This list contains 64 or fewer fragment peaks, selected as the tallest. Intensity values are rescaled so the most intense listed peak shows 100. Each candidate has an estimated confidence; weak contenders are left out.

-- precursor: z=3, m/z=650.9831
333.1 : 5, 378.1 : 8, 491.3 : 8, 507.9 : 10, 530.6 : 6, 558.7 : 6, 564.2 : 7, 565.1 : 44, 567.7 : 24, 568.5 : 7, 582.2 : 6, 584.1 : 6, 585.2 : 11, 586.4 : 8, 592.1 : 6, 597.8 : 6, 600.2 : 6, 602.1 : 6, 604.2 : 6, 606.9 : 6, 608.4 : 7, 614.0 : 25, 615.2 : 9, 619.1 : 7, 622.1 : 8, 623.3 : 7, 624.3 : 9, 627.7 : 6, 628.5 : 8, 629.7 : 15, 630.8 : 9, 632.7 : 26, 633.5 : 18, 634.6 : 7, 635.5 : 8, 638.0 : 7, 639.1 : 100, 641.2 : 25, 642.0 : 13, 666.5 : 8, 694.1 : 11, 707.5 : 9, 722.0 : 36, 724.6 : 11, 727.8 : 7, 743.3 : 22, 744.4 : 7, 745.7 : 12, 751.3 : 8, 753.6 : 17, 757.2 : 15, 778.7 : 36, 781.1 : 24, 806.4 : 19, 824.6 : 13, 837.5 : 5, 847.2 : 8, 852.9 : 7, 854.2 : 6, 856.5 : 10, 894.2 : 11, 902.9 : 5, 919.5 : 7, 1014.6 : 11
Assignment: EEHLTDVIGTLESHGE(cam)K
Assignment confidence: 0.35
Close rivals: EEHLTDVIGTLESH(cam)GEK [0.30]; EEHLTDVIGTLE(cam)SHGEK [0.10]; something unlisted [0.25]
Neutral mass: 1949.927 Da
Peak identities, taking the likeliest candidate: 743.3 -> y_6; 856.5 -> y_7 +L; 1014.6 -> y_9 +GT; 507.9 -> y_9^2; 614.0 -> y_11^2 +VI; 722.0 -> y_13^2 +TD; 778.7 -> y_14^2 +L; 847.2 -> y_15^2 +H; 824.6 -> b_7; 378.1 -> b_3-18; 491.3 -> b_4-18; 806.4 -> b_7-18; 919.5 -> b_8-18; 894.2 -> b_16-18^2; 744.4 -> y_6 M+1

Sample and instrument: Sample: Bacillus subtilis subsp. subtilis str. 168. Sample conditions: strain: 168 trp+; material: cells (intracellular proteins); extract: Lys-C digest; method: LTQ Orbitrap Elite, CID. Method used for fragmentation: CID. Fragment masses are of low resolution, good to about 0.5 m/z.